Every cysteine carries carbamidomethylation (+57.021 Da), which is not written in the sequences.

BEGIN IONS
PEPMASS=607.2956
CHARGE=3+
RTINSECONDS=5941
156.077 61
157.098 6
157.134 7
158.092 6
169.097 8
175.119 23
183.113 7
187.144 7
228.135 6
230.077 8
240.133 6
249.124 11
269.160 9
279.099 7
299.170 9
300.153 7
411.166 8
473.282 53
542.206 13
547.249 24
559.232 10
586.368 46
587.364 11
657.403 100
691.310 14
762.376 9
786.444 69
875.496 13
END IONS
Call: ANQNMVNDFEAINALR
Estimated probability: 0.90
Mods: none
Formula: C76H122N24O26S
Calculated mass: 1818.8683 Da
Error: -1.8 ppm
Matched intensity: 63%
Backbone bonds with an ion: 6 of 15
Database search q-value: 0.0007
Source protein: ATP synthase subunit b (THAPSDRAFT_24864, B8CCH4)
Observed mass: 1818.865 Da
Order not shown by the fragments: A1-M5, V6-F9, N13-L15
What each peak is: 158.09 a2; 175.12 y1; 228.14 internal IN; 230.08 internal ND; 299.17 internal AIN; 411.17 b4-NH3; 473.28 y4; 542.21 b5-NH3; 559.23 b5; 586.37 y5; 657.40 y6; 786.44 y7

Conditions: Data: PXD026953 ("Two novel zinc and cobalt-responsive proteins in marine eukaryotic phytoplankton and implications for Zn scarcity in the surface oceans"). Experimental condition: organism: Thalassiosira pseudonana; strain: CCMP1335; material: whole cells; treatment: cobalt added (no zinc); time: log phase; medium: EDTA-buffered trace metal seawater medium. Protein digestion was performed with trypsin. Spectra from Q Exactive.